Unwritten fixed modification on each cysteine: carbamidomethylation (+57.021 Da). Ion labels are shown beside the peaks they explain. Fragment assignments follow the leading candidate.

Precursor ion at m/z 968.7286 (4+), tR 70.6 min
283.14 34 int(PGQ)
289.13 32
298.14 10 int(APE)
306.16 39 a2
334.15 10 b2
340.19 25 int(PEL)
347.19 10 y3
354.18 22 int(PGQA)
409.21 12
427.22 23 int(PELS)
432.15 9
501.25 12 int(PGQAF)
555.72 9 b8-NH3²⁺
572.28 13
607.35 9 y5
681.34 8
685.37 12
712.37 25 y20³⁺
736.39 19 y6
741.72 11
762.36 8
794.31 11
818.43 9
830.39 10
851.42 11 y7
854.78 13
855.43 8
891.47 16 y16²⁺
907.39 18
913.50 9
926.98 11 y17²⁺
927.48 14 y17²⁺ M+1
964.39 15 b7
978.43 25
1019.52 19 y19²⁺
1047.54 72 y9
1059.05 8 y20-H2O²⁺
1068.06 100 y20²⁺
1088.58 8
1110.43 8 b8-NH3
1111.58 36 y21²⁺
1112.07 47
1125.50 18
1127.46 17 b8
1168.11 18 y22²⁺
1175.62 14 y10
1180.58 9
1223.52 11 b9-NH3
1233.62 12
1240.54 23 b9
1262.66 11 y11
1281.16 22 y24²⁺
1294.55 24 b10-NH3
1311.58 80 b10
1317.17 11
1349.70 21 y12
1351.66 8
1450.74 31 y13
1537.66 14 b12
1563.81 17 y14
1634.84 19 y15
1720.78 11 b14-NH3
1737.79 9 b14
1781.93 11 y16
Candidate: WFDTNYHYLAPELSPGQAFALTSSKPVDEFLEAK
Certainty: 99%
Other contenders: none found
Modified residues: none
Formula: C181H259N41O54
Monoisotopic mass: 3870.8781 Da
Error: +1.9 ppm
Intensity explained: 74%
Backbone bonds with an ion: 22 of 33
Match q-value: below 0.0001
Protein match: 5-methyltetrahydropteroyltriglutamate--homocysteine methyltransferase (metE, Q9AAW1)
Protein's organism: Caulobacter vibrioides
Residues the ladder does not order: W1-F2, D3-H7, P11-E12, G16-Q17, P26-V27, F30-L31, E32-K34

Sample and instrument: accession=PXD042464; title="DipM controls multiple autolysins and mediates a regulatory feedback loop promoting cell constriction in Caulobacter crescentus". Source species: Caulobacter vibrioides. Sample details: strain: NA1000 derivative; material: cells; extract: anti-FLAG co-immunoprecipitation after formaldehyde crosslinking. Cleaved with trypsin. The instrument in this experiment was Q Exactive Plus; ions were fragmented by HCD.